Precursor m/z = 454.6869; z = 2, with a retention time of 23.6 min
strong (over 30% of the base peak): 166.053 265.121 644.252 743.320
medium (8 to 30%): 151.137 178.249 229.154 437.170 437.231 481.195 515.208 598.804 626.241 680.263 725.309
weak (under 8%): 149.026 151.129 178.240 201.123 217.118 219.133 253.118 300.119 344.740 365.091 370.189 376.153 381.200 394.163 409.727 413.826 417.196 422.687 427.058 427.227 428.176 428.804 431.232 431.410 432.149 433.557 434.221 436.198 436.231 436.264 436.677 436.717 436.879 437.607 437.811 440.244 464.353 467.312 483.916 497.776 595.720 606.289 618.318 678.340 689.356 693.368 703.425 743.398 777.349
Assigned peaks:
b7	743.320
y1	166.053
b6	644.252
y2	265.121
y4	481.195
b5	515.208
b6-H2O	626.241
b7-H2O	725.309
prec-CH4SO^2+	422.687
b4	428.176
y3	394.163
y3-H2O	376.153
y4-CH4SO	417.196
y2-CH4SO	201.123
b3	300.119
Candidates, best first:
1. DPSQSEVM(+15.99) [99%]
Mods: oxidation on M8
Chemical formula: C35H57N9O17S
Share of listed intensity explained: 52%
Backbone bonds with an ion: 5 of 7
Protein: Proteasome maturation protein (POMP, Q9Y244)
Taxon: Homo sapiens

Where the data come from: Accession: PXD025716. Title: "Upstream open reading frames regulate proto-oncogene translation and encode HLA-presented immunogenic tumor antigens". The sample originates from Homo sapiens. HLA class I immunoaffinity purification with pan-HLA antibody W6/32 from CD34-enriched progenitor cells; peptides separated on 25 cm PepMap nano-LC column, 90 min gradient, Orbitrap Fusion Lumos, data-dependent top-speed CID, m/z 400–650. No enzymatic digestion preceded the measurement of these peptides. Fragmentation: CID.